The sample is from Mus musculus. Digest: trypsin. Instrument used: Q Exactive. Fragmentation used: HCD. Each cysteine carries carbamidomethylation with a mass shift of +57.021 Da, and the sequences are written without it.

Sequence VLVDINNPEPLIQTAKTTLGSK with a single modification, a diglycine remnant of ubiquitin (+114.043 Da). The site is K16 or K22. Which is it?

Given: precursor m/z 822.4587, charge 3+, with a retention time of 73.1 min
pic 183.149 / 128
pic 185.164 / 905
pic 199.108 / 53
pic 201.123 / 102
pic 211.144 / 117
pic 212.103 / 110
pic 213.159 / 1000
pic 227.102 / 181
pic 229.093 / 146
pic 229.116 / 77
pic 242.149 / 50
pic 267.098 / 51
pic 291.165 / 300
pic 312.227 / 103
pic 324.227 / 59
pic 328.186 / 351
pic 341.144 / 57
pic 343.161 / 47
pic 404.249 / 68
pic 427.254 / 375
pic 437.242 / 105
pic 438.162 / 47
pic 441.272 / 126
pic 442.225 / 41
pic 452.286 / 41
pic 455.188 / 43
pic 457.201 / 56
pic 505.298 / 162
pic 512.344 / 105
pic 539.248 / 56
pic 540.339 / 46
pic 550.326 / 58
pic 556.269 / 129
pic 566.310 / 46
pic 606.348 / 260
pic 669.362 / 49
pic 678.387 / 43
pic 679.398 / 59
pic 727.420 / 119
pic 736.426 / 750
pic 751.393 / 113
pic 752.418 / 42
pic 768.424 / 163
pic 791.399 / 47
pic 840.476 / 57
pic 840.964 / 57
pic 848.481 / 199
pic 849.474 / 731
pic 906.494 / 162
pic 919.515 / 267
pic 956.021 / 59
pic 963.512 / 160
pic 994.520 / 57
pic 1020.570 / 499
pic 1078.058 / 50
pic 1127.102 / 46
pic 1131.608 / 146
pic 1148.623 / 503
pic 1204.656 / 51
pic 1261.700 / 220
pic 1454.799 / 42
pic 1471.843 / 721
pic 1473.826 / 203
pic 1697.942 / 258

The position is K16, as in VLVDINNPEPLIQTAK(gg)TTLGSK. For y3 at 291.165, y5 at 505.298 and y6 at 606.348, K16 gives a match and placement on K22 gives none.

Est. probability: 99%
Fragment ions: 183.149 -> internal PL-CO, 185.164 -> a2, 199.108 -> internal PE-CO, 201.123 -> internal DI-CO, 211.144 -> internal PL, 212.103 -> internal NP, 213.159 -> b2, 227.102 -> internal PE, 229.093 -> internal NN, 229.116 -> internal DI, 242.149 -> internal IQ, 291.165 -> y3, 312.227 -> b3, 324.227 -> internal PLI, 328.186 -> internal LVD, 341.144 -> internal NPE, 343.161 -> internal DIN, 404.249 -> y4, 427.254 -> b4, 441.272 -> internal LVDI, 442.225 -> internal VDIN, 452.286 -> internal PLIQ, 455.188 -> internal NNPE, 457.201 -> internal DINN, 505.298 -> y5, 512.344 -> a5, 540.339 -> b5, 606.348 -> y6, 727.420 -> y13-H2O(2+), 736.426 -> y13(2+), 751.393 -> b7-NH3, 768.424 -> b7, 840.476 -> y15-H2O(2+), 840.964 -> y15-NH3(2+), 848.481 -> y7, 849.474 -> y15(2+), 906.494 -> y16(2+), 919.515 -> y8, 963.512 -> y17(2+), 994.520 -> b9, 1020.570 -> y9, 1127.102 -> y20(2+), 1131.608 -> y10-NH3, 1148.623 -> y10, 1204.656 -> b11, 1261.700 -> y11, 1454.799 -> y13-NH3, 1471.843 -> y13, 1697.942 -> y15